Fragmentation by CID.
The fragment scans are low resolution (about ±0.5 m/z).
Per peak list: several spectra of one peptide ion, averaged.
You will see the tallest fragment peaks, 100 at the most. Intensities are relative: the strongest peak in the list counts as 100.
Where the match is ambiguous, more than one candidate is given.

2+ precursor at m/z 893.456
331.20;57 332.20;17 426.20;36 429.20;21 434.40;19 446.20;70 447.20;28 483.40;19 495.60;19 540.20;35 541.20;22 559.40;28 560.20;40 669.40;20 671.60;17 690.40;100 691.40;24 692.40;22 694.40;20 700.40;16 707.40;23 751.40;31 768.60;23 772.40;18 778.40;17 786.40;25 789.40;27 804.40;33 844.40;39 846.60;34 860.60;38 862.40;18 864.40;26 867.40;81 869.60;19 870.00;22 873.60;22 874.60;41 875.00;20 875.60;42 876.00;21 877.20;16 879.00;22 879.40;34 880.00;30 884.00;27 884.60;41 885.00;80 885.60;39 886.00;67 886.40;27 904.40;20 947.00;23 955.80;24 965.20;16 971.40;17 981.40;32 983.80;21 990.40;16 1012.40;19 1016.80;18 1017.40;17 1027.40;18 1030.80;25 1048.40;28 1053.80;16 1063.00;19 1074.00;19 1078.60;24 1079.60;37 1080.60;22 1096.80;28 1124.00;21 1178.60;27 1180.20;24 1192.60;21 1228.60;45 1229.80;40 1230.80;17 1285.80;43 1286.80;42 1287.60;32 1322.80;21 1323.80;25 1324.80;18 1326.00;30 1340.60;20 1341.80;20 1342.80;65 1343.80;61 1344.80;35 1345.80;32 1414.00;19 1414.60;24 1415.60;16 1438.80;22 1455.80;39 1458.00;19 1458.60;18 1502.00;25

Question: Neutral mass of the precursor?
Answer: Computed: 1784.897 Da. Method: (m/z − 1.00728) × 2.

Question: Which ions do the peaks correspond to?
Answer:
y3 +PSK: 331.20
y4 +D: 446.20
y5 +L: 559.40
y6 +M: 690.40
y7 +V: 789.40
y9 +NL: 1016.80
y11 +PD: 1228.60
y12 +G: 1285.80
y13 +G: 1342.80
y14++ +A: 707.40
b12: 1096.80
b14 +ML: 1340.60
b15 +D: 1455.80
y4-NH3: 429.20
y7-NH3: 772.40
b5-H2O: 426.20
b6-H2O: 483.40
b12-H2O: 1078.60
b14-H2O: 1322.80
b14-NH3: 1323.80
b15-NH3: 1438.80
p-H2O++: 884.60
y4 isotope: 447.20
y6 isotope: 691.40
y12 isotope: 1286.80
b14-NH3 isotope: 1324.80
y13 isotope: 1343.80

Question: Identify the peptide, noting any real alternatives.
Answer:
  TLASAGGPDNLVMLDPSK (99%)

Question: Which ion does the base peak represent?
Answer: m/z 690.40, ion y6, the last 6 residues (MLDPSK), charge 1+.

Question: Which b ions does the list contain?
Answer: b12, b14 and b15.